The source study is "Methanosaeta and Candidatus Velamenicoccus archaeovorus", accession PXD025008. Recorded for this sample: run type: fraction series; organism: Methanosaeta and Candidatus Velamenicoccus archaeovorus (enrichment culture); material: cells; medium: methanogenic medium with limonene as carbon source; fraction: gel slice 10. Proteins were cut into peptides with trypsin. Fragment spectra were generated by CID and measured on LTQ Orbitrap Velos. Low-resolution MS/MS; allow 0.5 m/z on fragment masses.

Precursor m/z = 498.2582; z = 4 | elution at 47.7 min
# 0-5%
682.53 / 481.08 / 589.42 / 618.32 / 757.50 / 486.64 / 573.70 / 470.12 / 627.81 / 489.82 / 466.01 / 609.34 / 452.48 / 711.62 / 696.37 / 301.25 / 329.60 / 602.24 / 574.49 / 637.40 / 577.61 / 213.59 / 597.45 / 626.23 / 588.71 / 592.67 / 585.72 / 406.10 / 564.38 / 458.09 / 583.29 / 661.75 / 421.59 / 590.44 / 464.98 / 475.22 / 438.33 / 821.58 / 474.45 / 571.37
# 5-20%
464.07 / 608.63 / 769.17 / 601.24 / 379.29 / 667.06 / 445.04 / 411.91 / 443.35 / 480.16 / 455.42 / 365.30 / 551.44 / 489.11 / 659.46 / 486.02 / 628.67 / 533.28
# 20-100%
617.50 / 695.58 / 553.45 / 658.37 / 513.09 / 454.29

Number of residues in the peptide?
Number of residues: 17.

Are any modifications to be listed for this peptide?
Yes, record oxidation on M15.

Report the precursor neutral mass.
Using (m/z − 1.00728) × 4, the mass is 1989.004 Da.

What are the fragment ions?
480.16: y8^2+
553.45: y9^2+
617.50: y10^2+
667.06: y11^2+
445.04: y11^3+
695.58: y12^2+
464.07: y12^3+
769.17: y13^2+
513.09: y13^3+
454.29: b4
601.24: b5
658.37: b6
757.50: b7
379.29: b7^2+
443.35: b8^2+
608.63: y10-H2O^2+ or y10-NH3^2+
455.42: b4 isotope
602.24: b5 isotope
659.46: b6 isotope

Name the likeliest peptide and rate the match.
1. KDPIFGVQFHPESIM(ox)TK (0.99)

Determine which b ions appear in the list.
b4, b5, b6, b7 and b8.

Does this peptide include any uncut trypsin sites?
1 missed: after K1.

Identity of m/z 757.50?
m/z 757.50 is due to b7, that is, the first 7 residues (KDPIFGV), charge 1+.